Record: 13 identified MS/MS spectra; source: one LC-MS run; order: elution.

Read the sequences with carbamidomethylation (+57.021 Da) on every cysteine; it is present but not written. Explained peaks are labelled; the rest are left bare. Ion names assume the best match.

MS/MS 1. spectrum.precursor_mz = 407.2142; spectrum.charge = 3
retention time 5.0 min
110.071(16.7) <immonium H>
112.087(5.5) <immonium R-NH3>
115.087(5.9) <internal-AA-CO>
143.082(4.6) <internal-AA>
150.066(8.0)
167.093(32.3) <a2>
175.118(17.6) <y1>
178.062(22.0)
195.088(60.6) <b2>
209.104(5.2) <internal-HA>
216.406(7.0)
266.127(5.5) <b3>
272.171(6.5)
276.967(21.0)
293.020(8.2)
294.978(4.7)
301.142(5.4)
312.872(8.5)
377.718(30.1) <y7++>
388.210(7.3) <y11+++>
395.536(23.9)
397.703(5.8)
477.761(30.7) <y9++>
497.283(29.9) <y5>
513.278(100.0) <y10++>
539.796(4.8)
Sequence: GHAAETRPPGAR [probable]
Molecular formula: C50H82N20O16
Explained intensity: 74%
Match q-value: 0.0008
Source protein: Protein kinase domain-containing protein (FRAAL5154, Q0RFF1)
Observed mass: 1218.621 Da

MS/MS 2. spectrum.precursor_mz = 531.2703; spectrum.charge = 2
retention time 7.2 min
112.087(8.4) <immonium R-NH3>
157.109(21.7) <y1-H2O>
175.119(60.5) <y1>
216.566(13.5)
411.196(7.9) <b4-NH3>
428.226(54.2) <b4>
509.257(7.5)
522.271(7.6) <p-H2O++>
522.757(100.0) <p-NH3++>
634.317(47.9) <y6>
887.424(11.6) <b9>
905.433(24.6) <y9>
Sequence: RGVDATGTER [probable]
Molecular formula: C41H72N16O17
Explained intensity: 94%
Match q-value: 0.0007
Source protein: Transcriptional regulator (FRAAL2174, Q0RNR3)
Observed mass: 1060.526 Da

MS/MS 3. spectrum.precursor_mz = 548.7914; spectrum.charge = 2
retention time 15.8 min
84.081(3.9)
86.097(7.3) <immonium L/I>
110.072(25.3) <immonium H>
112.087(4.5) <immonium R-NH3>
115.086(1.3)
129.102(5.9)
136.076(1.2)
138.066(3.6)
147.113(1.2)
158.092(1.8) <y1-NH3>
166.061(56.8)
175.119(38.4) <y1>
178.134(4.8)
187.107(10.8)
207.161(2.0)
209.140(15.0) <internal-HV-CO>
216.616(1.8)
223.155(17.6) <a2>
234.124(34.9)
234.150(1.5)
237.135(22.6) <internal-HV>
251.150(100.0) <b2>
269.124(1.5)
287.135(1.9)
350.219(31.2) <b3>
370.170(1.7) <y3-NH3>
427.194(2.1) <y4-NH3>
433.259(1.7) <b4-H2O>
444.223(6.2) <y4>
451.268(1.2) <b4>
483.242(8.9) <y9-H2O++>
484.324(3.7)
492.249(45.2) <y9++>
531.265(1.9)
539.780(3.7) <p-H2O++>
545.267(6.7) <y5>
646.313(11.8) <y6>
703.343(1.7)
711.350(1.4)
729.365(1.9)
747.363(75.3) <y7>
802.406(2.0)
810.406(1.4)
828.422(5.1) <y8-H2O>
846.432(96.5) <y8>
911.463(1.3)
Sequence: IHVTTTGPDR [secure]
Molecular formula: C46H77N15O16
Explained intensity: 78%
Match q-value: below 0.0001
Source protein: Mycothiol-dependent maleylpyruvate isomerase metal-binding domain-containing protein (FRAAL6463, Q0RBU4)
Observed mass: 1095.568 Da

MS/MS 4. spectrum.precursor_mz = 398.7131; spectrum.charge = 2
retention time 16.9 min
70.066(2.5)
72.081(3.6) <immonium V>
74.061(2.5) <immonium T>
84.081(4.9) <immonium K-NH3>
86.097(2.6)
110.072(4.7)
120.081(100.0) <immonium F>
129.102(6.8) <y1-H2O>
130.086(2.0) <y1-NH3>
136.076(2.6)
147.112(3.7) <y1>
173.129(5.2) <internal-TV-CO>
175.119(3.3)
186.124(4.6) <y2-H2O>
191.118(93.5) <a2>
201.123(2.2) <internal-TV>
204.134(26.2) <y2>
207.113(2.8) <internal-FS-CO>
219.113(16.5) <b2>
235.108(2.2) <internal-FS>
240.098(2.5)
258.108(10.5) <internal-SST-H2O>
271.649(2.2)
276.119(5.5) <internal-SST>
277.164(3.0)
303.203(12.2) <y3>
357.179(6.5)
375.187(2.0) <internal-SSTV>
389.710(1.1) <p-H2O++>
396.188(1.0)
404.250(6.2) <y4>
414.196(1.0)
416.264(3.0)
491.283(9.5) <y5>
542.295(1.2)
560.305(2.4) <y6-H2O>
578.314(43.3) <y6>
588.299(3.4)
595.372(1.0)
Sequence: AFSSTVGK [secure]
Molecular formula: C35H57N9O12
Explained intensity: 90%
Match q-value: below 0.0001
Source protein: Glutamate binding protein of ABC transporter system (FRAAL5714, Q0RDX0)
Observed mass: 795.412 Da

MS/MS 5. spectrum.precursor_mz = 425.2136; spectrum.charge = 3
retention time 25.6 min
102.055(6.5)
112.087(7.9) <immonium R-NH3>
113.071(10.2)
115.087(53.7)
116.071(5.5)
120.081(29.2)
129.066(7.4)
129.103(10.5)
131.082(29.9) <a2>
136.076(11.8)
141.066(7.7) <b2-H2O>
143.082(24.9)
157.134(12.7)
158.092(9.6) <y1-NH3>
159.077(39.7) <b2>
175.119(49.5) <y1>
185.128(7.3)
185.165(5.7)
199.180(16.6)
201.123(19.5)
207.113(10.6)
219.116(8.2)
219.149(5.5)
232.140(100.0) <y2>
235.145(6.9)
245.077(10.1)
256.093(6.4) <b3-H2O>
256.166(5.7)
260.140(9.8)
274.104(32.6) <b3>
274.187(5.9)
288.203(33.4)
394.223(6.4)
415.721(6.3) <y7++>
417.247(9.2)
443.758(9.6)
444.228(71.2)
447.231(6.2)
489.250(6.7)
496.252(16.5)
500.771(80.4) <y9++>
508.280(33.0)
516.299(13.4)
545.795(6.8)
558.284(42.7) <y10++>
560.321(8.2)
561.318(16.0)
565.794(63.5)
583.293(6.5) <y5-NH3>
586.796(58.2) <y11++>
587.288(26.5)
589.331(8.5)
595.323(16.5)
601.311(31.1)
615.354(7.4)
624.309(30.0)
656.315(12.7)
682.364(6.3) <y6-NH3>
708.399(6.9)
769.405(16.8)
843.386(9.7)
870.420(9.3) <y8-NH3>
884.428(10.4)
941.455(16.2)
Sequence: TGDLGMVRPDGR [secure]
Molecular formula: C51H88N18O18S
Explained intensity: 39%
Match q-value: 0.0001
Source protein: Short-chain-fatty-acid--CoA ligase (Acyl-CoA synthetase) (FadK-like) (FRAAL3361, Q0RKF3)
Observed mass: 1272.619 Da

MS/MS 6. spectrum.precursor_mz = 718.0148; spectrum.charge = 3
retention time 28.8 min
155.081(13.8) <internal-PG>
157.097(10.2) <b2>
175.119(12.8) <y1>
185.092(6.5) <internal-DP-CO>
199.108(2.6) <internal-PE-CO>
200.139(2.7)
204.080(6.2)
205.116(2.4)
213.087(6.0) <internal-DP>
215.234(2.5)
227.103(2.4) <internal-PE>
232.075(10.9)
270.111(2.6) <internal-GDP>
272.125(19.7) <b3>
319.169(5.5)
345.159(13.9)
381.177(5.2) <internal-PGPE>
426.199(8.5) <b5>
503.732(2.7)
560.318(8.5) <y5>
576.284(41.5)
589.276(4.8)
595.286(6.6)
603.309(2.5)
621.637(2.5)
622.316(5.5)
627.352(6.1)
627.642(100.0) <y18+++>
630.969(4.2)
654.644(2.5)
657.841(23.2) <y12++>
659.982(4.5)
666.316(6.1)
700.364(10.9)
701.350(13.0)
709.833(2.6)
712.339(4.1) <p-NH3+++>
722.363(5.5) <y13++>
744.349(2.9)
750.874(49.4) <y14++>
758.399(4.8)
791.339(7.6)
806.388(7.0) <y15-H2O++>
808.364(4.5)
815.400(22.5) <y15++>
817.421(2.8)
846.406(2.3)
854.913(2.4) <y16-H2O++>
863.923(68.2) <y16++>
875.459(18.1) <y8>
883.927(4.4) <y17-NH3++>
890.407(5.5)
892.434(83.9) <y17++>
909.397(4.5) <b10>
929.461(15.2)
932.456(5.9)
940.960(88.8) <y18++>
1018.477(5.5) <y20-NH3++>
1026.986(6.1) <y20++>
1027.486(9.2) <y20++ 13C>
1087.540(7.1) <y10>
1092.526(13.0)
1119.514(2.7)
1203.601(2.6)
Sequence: VGDPGPEGEARPDSEVSLQGR [secure]
Molecular formula: C88H142N28O35
Explained intensity: 73%
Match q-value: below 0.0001
Source protein: Transcriptional regulator, TETR family (FRAAL0314, Q0RTV8)
Observed mass: 2151.023 Da
Looks chimeric with: CALYGKDPNWGR, 2+, precursor 718.84. Ions: 232.075: b2, 345.159: b3, 808.364: b7, 929.461: y8, 1092.526: y9

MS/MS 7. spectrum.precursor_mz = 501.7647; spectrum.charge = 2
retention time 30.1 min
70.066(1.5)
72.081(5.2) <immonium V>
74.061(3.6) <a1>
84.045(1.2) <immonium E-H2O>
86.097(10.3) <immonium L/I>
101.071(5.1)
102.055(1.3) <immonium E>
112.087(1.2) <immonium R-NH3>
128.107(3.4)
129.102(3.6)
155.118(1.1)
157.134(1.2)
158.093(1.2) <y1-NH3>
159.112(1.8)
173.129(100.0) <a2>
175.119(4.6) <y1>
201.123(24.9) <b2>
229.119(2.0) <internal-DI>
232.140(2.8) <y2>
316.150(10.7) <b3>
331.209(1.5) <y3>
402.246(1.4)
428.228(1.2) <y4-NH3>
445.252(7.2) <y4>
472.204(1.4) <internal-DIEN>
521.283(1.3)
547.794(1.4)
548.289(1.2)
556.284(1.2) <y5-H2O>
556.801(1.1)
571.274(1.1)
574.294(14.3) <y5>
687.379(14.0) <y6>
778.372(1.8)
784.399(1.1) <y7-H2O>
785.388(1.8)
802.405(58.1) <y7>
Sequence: TVDIENVGR [secure]
Molecular formula: C41H71N13O16
Explained intensity: 90%
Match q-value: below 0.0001
Source protein: Alanine--tRNA ligase (alaS, Q0RF65)
Observed mass: 1001.515 Da

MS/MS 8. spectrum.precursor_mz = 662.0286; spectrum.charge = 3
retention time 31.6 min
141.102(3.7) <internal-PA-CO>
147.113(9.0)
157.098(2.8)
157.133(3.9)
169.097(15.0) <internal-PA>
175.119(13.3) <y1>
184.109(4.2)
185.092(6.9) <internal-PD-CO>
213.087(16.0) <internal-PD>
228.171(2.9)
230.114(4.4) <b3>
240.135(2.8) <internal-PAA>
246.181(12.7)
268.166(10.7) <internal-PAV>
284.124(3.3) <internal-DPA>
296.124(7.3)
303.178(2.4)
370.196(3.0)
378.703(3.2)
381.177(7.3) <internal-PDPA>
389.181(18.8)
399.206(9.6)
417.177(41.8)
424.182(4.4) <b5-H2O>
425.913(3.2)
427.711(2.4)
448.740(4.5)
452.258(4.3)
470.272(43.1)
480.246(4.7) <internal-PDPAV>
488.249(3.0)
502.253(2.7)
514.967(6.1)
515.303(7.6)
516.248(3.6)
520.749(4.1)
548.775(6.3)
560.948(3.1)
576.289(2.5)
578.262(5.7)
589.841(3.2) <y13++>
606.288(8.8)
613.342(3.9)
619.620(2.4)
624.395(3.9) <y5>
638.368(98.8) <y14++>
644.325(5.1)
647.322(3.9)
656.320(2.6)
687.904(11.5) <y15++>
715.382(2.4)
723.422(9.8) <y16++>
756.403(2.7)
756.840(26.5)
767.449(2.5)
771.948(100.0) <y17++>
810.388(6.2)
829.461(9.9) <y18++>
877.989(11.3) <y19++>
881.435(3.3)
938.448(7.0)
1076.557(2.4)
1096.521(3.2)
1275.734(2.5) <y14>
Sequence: AGTPDPAVPAAAGAAAAPPVRR [probable]
Molecular formula: C86H142N28O26
Explained intensity: 53%
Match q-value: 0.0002
Source protein: UDP-N-acetylmuramate--L-alanine ligase (murC, Q0RNN9)
Observed mass: 1983.064 Da

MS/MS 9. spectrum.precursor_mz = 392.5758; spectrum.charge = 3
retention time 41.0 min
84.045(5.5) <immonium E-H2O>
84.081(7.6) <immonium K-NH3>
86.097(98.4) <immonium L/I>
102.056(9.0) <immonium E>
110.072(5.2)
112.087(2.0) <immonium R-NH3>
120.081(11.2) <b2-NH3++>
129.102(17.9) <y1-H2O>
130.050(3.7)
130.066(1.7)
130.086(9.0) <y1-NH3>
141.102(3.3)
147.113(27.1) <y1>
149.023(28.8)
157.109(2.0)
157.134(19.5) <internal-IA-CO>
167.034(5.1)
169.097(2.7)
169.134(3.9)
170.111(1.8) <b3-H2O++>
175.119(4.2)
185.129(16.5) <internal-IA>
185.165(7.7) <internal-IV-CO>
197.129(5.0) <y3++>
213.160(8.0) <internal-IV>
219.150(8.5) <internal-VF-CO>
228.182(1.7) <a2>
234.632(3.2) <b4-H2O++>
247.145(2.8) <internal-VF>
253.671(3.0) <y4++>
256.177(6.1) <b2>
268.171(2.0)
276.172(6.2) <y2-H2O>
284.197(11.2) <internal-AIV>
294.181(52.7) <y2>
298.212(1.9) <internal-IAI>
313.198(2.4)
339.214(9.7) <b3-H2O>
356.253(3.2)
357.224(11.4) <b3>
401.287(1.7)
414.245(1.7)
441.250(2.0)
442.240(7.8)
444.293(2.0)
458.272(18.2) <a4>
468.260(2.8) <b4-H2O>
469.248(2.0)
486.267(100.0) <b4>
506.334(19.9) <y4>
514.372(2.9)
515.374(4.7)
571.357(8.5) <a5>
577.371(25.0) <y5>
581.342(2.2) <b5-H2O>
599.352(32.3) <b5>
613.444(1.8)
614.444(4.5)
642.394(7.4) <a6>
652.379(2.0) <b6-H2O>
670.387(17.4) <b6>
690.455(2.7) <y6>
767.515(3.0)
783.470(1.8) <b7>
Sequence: RVTEIAIVFK [secure]
Molecular formula: C55H94N14O14
Explained intensity: 86%
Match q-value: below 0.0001
Source protein: Glucose-6-phosphate 1-dehydrogenase (zwf, Q0RH17)
Observed mass: 1174.706 Da

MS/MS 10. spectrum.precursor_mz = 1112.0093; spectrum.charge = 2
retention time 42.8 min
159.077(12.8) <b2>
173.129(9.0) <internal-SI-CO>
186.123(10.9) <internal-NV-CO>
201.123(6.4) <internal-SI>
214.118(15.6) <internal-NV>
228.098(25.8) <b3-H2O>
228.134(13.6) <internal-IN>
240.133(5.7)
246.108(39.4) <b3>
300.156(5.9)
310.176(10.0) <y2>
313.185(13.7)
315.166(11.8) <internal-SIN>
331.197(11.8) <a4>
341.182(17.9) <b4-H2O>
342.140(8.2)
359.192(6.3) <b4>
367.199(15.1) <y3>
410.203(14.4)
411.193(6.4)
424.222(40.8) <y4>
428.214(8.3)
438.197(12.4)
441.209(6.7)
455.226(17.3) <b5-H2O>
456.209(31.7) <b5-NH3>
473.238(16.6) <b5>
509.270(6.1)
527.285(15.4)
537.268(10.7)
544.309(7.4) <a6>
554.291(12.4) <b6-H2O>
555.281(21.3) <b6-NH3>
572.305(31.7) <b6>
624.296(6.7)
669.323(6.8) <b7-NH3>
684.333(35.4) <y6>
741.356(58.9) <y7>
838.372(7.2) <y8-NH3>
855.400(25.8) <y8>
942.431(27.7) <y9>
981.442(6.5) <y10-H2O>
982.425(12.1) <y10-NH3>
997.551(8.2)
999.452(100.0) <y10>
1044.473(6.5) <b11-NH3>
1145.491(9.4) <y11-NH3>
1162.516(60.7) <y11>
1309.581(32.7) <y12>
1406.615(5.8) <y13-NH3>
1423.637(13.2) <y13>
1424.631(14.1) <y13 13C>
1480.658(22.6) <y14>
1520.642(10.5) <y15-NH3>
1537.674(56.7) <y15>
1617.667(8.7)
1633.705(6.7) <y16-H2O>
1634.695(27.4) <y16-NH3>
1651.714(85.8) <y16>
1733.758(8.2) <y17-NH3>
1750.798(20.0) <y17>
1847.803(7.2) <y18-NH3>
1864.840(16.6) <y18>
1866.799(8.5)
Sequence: TGSINVNGGNFYGSNGPYGGYK [secure]
Molecular formula: C98H139N27O33
Explained intensity: 88%
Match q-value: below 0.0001
Source protein: Aldehyde dehydrogenase (FRAAL0315, Q0RTV7)
Observed mass: 2222.004 Da

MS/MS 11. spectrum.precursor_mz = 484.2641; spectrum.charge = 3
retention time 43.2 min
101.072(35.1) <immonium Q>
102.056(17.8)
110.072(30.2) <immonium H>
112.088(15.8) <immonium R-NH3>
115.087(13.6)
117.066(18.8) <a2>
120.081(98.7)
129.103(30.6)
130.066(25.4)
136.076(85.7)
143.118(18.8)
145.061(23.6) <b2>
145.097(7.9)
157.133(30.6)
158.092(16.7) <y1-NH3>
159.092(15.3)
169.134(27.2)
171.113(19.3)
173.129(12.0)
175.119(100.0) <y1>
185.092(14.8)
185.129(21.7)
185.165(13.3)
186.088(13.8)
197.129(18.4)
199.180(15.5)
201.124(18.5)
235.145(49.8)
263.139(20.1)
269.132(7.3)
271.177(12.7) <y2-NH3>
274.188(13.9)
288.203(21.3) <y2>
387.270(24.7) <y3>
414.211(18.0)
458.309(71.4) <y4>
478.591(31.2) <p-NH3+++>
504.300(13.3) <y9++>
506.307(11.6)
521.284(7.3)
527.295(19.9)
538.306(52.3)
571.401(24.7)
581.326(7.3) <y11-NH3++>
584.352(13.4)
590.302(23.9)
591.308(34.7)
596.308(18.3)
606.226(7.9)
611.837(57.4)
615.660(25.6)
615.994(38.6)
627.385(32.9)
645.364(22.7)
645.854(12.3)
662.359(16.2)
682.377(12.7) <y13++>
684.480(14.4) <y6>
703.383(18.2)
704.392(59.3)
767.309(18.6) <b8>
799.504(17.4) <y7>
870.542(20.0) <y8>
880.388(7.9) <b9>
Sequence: SGQGNHADLLAVLR [secure]
Molecular formula: C61H103N21O20
Explained intensity: 31%
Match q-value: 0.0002
Source protein: DAGKc domain-containing protein (FRAAL5054, Q0RFP7)
Observed mass: 1449.770 Da

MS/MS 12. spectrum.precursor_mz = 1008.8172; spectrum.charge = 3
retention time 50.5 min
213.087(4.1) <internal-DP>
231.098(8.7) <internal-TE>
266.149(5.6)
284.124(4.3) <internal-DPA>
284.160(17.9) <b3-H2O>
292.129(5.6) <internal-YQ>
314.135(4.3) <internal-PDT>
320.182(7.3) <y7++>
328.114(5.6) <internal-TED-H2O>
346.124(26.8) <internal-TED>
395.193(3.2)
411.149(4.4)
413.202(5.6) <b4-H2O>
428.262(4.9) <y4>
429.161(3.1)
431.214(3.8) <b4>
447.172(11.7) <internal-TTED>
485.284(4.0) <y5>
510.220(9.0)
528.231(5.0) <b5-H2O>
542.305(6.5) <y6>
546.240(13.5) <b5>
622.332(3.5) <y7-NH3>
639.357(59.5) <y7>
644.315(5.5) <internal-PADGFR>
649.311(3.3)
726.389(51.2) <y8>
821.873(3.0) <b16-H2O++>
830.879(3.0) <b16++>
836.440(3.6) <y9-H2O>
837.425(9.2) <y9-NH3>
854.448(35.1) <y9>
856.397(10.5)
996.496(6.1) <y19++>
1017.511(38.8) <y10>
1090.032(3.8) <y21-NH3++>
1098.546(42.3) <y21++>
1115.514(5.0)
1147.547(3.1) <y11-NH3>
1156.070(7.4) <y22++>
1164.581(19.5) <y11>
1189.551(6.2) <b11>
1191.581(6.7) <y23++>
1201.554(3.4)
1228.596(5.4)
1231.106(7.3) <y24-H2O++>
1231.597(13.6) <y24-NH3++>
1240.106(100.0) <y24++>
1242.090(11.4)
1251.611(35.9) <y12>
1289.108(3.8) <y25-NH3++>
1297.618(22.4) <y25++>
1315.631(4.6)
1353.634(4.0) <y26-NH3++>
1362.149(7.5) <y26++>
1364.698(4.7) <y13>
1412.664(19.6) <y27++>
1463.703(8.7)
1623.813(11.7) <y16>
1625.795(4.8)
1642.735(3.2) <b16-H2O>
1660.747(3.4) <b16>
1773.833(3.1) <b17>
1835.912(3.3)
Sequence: VTTEDPADGFRPDTGTISFYQSPGGPGVR [secure]
Molecular formula: C132H198N36O46
Explained intensity: 89%
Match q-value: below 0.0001
Source protein: Pyruvate carboxylase (FRAAL0680, Q0RSV0)
Observed mass: 3023.430 Da

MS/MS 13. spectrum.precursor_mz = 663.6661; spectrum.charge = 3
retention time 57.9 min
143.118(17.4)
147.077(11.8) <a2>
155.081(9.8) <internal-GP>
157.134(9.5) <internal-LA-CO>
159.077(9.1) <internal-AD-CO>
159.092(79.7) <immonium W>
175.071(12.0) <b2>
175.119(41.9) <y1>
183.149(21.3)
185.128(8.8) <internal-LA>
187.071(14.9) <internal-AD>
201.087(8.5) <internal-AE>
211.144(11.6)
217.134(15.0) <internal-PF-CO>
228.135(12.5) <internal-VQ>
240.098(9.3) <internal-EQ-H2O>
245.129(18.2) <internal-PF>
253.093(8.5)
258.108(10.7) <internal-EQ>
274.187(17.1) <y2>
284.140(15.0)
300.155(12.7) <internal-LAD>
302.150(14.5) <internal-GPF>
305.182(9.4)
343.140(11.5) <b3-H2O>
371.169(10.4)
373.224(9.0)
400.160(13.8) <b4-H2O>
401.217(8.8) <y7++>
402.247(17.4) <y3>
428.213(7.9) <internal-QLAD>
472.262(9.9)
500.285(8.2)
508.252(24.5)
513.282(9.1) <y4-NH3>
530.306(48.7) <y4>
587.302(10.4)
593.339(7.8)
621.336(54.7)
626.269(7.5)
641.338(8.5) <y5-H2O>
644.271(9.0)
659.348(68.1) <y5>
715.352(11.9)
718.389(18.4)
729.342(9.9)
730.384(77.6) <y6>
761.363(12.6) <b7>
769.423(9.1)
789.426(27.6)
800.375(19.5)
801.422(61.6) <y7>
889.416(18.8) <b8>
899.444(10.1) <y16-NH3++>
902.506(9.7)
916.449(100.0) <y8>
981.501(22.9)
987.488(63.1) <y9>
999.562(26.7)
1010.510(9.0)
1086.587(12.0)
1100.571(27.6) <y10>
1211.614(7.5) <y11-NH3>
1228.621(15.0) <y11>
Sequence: SSWGPFVQLADAAEQQVR [secure]
Molecular formula: C88H133N25O28
Explained intensity: 69%
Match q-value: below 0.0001
Source protein: Zinc metalloendopeptidase (FRAAL4107, Q0RIC1)
Observed mass: 1987.976 Da
Looks chimeric with: HDVGVIPWSPLAGGWLTGK, 3+, precursor 664.02. Ions: 253.093: b2, 305.182: y3, 508.252: b5, 621.336: b6, 718.389: b7, 789.426: y8, 902.506: y9, 999.562: y10

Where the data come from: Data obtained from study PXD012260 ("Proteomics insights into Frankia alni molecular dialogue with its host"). The sample originates from Frankia alni ACN14a. Experimental condition: strain: ACN14a. Proteins were subjected to digestion with trypsin. The measurements were made on Q Exactive.